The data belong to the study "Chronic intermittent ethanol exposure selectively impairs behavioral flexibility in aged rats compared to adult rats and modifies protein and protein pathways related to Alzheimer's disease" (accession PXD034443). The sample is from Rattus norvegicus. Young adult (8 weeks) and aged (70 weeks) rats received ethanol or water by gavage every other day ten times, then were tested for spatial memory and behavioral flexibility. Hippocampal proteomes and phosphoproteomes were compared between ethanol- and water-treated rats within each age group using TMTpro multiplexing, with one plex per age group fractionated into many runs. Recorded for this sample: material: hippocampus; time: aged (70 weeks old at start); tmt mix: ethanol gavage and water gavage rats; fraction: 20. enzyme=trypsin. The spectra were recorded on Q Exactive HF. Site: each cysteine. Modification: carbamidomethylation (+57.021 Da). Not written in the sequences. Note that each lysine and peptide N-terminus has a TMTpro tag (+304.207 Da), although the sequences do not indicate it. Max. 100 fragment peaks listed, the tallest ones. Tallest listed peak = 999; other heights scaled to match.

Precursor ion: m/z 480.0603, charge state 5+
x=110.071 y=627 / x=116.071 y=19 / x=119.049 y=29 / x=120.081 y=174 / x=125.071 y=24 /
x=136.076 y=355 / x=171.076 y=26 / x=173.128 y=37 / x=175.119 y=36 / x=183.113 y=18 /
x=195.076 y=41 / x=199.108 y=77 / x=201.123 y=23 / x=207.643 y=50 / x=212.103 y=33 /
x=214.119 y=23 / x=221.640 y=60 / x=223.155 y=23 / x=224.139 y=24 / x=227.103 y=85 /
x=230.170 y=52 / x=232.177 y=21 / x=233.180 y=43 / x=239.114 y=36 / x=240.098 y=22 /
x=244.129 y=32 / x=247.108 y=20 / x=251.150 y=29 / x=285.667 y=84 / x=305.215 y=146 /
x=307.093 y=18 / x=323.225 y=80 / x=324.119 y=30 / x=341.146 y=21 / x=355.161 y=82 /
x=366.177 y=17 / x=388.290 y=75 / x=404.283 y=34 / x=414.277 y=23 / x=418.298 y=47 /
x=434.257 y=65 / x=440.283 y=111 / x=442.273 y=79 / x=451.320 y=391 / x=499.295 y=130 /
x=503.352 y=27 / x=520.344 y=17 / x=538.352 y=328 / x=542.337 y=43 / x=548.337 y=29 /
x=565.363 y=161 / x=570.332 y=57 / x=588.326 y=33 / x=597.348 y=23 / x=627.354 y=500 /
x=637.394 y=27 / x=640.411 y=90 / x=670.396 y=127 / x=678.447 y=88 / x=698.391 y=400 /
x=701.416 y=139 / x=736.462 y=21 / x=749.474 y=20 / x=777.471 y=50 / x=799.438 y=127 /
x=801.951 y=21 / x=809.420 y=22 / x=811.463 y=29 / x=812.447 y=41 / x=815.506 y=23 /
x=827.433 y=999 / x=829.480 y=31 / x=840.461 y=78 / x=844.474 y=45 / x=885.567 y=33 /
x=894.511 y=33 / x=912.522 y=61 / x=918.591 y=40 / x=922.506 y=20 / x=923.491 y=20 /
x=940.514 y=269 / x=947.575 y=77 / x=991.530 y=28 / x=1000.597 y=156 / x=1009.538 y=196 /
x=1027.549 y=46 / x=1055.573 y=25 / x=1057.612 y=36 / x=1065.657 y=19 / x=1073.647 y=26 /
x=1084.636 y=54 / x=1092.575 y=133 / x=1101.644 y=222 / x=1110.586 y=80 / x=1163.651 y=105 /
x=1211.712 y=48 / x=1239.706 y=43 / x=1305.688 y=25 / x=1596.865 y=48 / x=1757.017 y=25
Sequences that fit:
- HGAGAEISTVNPEQYSK (confidence 0.99)
PTMs: only the fixed ones | Monoisotopic mass: 2395.2629 Da | Mass error: +0.9 ppm | Intensity explained: 65% | Backbone bonds with an ion: 13 of 16 | Order not fixed by the main ion series: T9-N11, P12-E13
Ion assignments: imm H 110.071, imm Y 136.076, internal IS-CO 173.128, internal IS-H2O 183.113, internal PE-CO 199.108, internal IS 201.123, internal NP 212.103, internal VN 214.119, b1++ 221.640, internal PE 227.103, b3++ 285.667, cleaved tag 305.215, internal NPE 341.146, internal PEQ 355.161, a1 414.277, b1 442.273, y1 451.320, b2 499.295, y2-H2O 520.344, y2 538.352, a3 542.337, b3 570.332, b4 627.354, a5 670.396, b5 698.391, y3 701.416, a6 799.438, b6-H2O 809.420, y4-H2O 811.463, y4-NH3 812.447, b6 827.433, y4 829.480, a7 912.522, b7-H2O 922.506, b7 940.514, b8-H2O 1009.538, b8 1027.549, y6 1055.573, b9-H2O 1110.586